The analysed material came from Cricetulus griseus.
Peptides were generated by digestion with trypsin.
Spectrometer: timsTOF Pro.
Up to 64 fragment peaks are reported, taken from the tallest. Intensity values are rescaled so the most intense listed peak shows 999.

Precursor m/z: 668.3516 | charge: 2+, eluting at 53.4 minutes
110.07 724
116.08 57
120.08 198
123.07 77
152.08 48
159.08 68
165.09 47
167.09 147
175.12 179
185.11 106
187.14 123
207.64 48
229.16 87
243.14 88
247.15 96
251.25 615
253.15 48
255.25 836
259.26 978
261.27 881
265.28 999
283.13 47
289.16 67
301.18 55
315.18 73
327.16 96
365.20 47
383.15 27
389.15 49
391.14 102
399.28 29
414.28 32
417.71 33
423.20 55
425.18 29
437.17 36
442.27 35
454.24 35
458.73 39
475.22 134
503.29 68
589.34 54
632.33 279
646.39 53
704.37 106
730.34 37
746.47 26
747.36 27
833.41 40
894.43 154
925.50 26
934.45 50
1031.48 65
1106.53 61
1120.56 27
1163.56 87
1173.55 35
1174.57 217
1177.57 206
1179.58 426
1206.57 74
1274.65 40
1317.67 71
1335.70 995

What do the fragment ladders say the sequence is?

With m/z 668.3516 and charge 2+, the precursor has a neutral mass of 1334.689 Da.

y ladder, read from the C-terminal end, beginning with water plus a proton (19.018):
y1 175.12: +156.10 = R
y2 289.16: +114.04 = N
y4 503.29: +214.13 = perhaps L/I + T (order unknown)
y5 632.33: +129.04 = E
y6 747.36: +115.03 = D
y7 894.43: +147.07 = F
What is left from the last y ion to MH+: 441.27 = H with the terminal +304.21

b series read N-terminus first; origin at a proton (1.007):
b1 442.27: +441.26 = H with the terminal +304.21
b2 589.34: +147.07 = F
b3 704.37: +115.03 = D
b4 833.41: +129.04 = E
b5 934.45: +101.04 = T
Interval from the last b ion to the full peptide (MH+ less H2O): 383.24 = a gap, not read here

Across the two ladders, b 934.45 to the complement of y 289.16: 113.09 = L/I

The matched peptide reads (+304.21)-HFDETINR and has a calculated mass of 1334.690 Da. Caveat: nothing in these steps tells L from I.

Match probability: 99%
Matched peaks: 175.12 = y1 | 289.16 = y2 | 503.29 = y4 | 632.33 = y5 | 747.36 = y6 | 894.43 = y7 | 442.27 = b1 | 589.34 = b2 | 704.37 = b3 | 833.41 = b4 | 934.45 = b5 | 730.34 = y6-NH3 | 458.73 = b5-H2O²⁺ | 414.28 = a1 | 1335.70 = p | 110.07 = H immonium | 120.08 = F immonium